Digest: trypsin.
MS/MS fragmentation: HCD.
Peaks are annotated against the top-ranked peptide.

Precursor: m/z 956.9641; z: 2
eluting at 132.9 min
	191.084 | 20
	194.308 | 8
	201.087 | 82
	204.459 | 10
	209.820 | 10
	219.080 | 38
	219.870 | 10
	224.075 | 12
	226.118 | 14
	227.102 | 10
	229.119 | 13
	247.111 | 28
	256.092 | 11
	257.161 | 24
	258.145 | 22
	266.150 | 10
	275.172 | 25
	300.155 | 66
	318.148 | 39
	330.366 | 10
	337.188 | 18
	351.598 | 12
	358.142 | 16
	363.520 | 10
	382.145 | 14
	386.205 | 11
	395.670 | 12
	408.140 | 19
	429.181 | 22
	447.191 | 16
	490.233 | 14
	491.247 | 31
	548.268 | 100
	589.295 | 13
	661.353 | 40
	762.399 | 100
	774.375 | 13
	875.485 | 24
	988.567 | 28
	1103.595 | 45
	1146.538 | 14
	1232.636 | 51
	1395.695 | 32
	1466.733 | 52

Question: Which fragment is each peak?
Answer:
  548.268 y5
  762.399 y7
  201.087 b2
  300.155 b3
  1466.733 y13
  1232.636 y11
  1103.595 y10
  661.353 y6
  318.148 int. VM(+15.99)A
  219.080 int. M(+15.99)A
  1395.695 y12
  491.247 y4
  988.567 y9
  247.111 int. VM(+15.99)
  275.172 y2
  875.485 y8
  257.161 y2-H2O
  258.145 y2-NH3
  429.181 b4-H2O
  191.084 int. M(+15.99)A-CO
  408.140 int. YED
  447.191 b4
  382.145 int. M(+15.99)AY
  229.119 int. EV
  386.205 y3-H2O

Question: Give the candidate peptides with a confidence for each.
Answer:
* AEVM(+15.99)AYEDLITLGSEQK (prob. 99%)

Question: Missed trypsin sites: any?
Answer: No.